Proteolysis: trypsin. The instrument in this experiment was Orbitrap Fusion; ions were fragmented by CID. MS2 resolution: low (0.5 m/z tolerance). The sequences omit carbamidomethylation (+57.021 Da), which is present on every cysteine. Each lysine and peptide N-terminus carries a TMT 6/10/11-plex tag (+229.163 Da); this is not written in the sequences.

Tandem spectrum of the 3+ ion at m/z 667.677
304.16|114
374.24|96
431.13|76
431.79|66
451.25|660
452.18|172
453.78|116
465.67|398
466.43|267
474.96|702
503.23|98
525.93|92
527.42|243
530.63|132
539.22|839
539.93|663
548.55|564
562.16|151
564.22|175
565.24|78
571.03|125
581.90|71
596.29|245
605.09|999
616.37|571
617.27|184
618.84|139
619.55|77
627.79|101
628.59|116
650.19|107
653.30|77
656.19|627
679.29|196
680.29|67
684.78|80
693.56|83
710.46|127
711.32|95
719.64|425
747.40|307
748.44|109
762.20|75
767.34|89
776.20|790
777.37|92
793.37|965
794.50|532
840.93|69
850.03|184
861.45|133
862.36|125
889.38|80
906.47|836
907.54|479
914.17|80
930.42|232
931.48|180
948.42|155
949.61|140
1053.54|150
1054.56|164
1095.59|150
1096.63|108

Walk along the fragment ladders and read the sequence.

Converting the precursor at m/z 667.677 (3+) to neutral mass gives 2000.009 Da.

y series | from C-terminus | start H2O + H+ (19.018):
y2 304.16: +285.14 = possibly E + R, or V + W (order not shown)
y3 451.25: +147.09 = F
y4 564.22: +112.97 = L/I
y5 679.29: +115.07 = D
y6 793.37: +114.08 = N
y7 906.47: +113.10 = L/I
y8 1053.54: +147.07 = F
End of the y ladder to MH+: 947.48 = an unread stretch

b-ion series, N-terminus onward, starting at 1.007 (a proton):
b(n) 503.23: +502.22 = possibly C(+57.02) + L/I, or S + W, after taking off the terminal +229.16 (order not shown)
b(n) 616.37: +113.14 = L/I
b(n) 747.40: +131.03 = M
b(n) 861.45: +114.05 = N
b(n) 948.42: +86.97 = S
b(n) 1095.59: +147.17 = F

Putting the steps together: (502.22 Da)LMNSFLNDLF(285.14 Da). This is not a full sequence. L stands for leucine or isoleucine, which have the same mass.

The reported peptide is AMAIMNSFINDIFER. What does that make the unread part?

The gap of 502.22 is [TMT6plex]-AMA, calculated 502.278.
The gap of 285.14 is ER, calculated 285.144.
Calculated mass 2000.006 Da; observed 2000.009 Da.

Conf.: very strong, 99%
Annotated peaks: 605.09 (b9^2) | 793.37 (y6) | 539.22 (b8-H2O^2) | 906.47 (y7) | 776.20 (b12^2) | 474.96 (b7^2) | 451.25 (y3) | 616.37 (b4) | 548.55 (b8^2) | 794.50 (y6 iso1) | 907.54 (y7 iso1) | 719.64 (b11^2) | 465.67 (b7-H2O^2) | 747.40 (b5) | 527.42 (y8^2) | 930.42 (b7-H2O) | 679.29 (y5) | 617.27 (b4 iso1) | 564.22 (y4) | 452.18 (y3 iso1) | 948.42 (b7) | 1053.54 (y8) | 1095.59 (b8) | 618.84 (y10-H2O^2) | 861.45 (b6) | 710.46 (b11-H2O^2) | 571.03 (y9^2) | 453.78 (y7^2) | 304.16 (y2) | 748.44 (b5 iso1) | 1096.63 (b8 iso1) | 627.79 (y10^2) | 503.23 (b3) | 693.56 (y11^2) | 914.17 (b14^2) | 565.24 (y4 iso1) | 431.13 (b6^2) | 680.29 (y5 iso1)